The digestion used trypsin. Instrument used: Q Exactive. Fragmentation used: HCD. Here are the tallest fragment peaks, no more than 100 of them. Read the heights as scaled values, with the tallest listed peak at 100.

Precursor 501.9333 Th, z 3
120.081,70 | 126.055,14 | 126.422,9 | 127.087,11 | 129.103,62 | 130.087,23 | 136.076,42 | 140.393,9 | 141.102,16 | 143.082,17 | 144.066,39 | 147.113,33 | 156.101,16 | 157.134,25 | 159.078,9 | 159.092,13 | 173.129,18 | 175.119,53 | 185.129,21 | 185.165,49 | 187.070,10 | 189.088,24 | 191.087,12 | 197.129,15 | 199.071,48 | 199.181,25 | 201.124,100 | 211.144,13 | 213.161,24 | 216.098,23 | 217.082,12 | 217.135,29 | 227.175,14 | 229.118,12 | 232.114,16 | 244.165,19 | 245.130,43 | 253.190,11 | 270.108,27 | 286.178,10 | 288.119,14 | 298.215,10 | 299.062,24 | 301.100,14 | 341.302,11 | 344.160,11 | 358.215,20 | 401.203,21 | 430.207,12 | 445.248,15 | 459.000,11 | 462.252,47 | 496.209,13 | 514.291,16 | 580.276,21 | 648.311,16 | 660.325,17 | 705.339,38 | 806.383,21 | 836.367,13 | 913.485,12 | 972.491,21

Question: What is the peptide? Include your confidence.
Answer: DTALILATGGEGMVR
Estimated confidence: 99%
Also possible: -

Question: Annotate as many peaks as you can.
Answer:
y1	175.12
b2-H2O	199.07
y4	462.25
y7	705.34
b3-H2O	270.11
a2	189.09
internal-TGG	216.10
y10-H2O	972.49
y8	806.38
b4	401.20
b5	514.29
y6	648.31
b3	288.12
b2	217.08
b10	913.49
y9-H2O^2	430.21
y7-H2O^2	344.16
internal-ALI	298.22
internal-TAL	286.18